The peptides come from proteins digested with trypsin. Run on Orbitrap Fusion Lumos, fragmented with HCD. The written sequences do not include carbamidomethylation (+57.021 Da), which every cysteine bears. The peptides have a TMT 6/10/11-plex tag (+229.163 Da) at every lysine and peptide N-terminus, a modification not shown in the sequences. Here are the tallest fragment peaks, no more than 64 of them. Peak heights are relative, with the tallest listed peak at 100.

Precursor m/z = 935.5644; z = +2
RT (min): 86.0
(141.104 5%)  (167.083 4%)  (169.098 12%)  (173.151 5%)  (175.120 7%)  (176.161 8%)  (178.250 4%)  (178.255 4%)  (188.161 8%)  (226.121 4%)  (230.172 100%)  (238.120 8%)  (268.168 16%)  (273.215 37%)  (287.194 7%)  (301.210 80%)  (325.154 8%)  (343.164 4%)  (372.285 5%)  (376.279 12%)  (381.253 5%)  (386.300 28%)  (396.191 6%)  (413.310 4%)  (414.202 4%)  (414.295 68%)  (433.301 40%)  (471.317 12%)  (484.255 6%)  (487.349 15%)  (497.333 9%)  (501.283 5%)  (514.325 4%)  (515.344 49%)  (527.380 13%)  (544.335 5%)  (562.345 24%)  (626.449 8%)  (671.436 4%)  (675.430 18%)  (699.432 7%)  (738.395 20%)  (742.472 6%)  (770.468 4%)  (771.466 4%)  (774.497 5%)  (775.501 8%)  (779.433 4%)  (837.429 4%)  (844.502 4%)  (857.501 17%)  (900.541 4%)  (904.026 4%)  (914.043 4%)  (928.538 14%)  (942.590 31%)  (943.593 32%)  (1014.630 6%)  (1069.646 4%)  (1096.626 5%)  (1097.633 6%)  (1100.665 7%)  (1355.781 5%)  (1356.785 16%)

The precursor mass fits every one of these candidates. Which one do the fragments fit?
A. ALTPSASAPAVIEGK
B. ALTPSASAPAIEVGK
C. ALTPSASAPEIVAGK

A, which is ALTPSASAPAVIEGK.

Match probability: 99%
Fragment assignments: y1 376.279 | y2 433.301 | y3 562.345 | y4 675.430 | y5 774.497 | y7 942.590 | y9 1100.665 | y12 1355.781 | b1 301.210 | b2 414.295 | b3 515.344 | b5 699.432 | b6 770.468 | b7 857.501 | b8 928.538 | b10 1096.626 | y3-H2O 544.335 | b3-H2O 497.333 | a1 273.215 | a2 386.300 | a3 487.349 | a5 671.436 | a6 742.472 | a8 900.541 | internal AP-CO 141.104 | internal AP 169.098 | internal PAV 268.168 | internal PSAS 343.164 | internal PAVI 381.253 | internal PSASA 414.202 | intact tag 230.172 | y7 iso1 943.593 | b10 iso1 1097.633